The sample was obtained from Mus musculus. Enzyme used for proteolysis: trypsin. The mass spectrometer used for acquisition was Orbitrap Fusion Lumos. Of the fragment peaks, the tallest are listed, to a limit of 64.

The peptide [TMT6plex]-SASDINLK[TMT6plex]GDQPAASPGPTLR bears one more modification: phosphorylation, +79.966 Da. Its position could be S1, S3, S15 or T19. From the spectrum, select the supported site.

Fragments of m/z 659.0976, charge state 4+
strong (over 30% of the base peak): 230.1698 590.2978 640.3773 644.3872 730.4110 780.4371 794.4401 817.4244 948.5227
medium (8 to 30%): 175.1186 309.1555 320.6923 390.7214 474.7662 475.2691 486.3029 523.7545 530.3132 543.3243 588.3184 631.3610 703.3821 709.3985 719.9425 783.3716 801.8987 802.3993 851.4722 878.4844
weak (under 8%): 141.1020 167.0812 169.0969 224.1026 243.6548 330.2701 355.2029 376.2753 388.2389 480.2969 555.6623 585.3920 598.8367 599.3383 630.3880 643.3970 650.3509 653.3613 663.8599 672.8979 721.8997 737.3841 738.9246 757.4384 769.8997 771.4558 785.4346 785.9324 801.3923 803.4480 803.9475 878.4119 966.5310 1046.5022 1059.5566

The site is S15, and the peptide is written [TMT6plex]-SASDINLK[TMT6plex]GDQPAAS[Phospho]PGPTLR. Agreement with y4 at 486.3029, y5 at 543.3243 and y6 at 640.3773 is found for S15 but not for T19. The assignment to S15 agrees with b4 at 590.2978, b10²⁺ at 730.4110 and b11²⁺ at 794.4401, while the assignment to S3 does not. The assignment to S15 agrees with b4 at 590.2978, b10²⁺ at 730.4110 and b11²⁺ at 794.4401, while the assignment to S1 does not.

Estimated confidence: 0.99
Peak identities:
* 590.2978 = b4
* 730.4110 = b10²⁺
* 794.4401 = b11²⁺
* 780.4371 = y8-H3PO4
* 640.3773 = y6
* 948.5227 = y10-H3PO4
* 230.1698 = cleaved tag
* 644.3872 = b8²⁺
* 817.4244 = b6
* 703.3821 = b5
* 543.3243 = y5
* 851.4722 = y9-H3PO4
* 486.3029 = y4
* 390.7214 = y8-H3PO4²⁺
* 475.2691 = b3
* 474.7662 = y10-H3PO4²⁺
* 530.3132 = int(K[TMT6plex]GD)
* 320.6923 = y6²⁺
* 709.3985 = y7-H3PO4
* 175.1186 = y1
* 523.7545 = y10²⁺
* 878.4844 = b13²⁺
* 643.3970 = int(LK[TMT6plex]GD)
* 785.9324 = b11-NH3²⁺
* 1046.5022 = y10
* 672.8979 = b9²⁺
* 785.4346 = b11-H2O²⁺
* 803.9475 = y14-H3PO4²⁺ M+1
* 141.1020 = int(PA-CO)
* 355.2029 = y7-H3PO4²⁺
* 878.4119 = y8
* 585.3920 = int(NLK[TMT6plex])
* 169.0969 = int(PA)
* 721.8997 = b10-NH3²⁺
* 243.6548 = y4²⁺
* 388.2389 = b2
* 803.4480 = y14-H3PO4²⁺